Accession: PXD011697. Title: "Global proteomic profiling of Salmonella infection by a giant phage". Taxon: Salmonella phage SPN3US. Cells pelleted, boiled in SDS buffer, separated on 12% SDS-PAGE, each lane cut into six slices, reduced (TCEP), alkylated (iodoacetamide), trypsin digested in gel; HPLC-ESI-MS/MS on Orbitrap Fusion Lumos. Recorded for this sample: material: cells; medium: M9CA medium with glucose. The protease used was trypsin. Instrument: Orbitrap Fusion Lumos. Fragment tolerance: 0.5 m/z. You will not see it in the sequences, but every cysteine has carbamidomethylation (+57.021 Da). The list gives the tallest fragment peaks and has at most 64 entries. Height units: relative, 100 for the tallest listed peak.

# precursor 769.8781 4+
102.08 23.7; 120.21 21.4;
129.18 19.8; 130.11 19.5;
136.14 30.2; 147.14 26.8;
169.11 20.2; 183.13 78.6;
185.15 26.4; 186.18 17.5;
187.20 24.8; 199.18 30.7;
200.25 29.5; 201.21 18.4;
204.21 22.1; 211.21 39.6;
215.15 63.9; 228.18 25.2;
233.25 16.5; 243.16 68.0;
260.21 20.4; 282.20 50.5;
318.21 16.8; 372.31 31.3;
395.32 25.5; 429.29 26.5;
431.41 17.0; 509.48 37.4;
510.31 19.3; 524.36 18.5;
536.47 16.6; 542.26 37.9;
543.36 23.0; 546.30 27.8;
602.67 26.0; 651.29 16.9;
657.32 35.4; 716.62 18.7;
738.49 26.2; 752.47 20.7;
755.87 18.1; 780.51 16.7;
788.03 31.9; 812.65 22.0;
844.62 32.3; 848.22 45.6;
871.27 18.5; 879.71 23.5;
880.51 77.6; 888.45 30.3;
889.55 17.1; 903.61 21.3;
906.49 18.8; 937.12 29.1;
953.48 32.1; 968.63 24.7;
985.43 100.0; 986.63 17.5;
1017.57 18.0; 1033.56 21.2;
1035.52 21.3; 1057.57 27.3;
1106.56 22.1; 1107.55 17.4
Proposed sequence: TVSGEAEAGSTITIKDPSGNVVGEGKADSDGK
Confidence: high
Modifications: none; Monoisotopic mass: 3075.4844 Da; Precursor error: -0.4 ppm; Backbone bonds with an ion: 6 of 31; Residues the ladder does not order: T1-T13, K15-V22, E24-D30
Ions assigned: 129.18 y1-H2O, 147.14 y1, 183.13 b2-H2O, 187.20 y2-NH3, 204.21 y2, 260.21 a3, 880.51 y18++, 906.49 y9, 937.12 y19++, 1057.57 b22++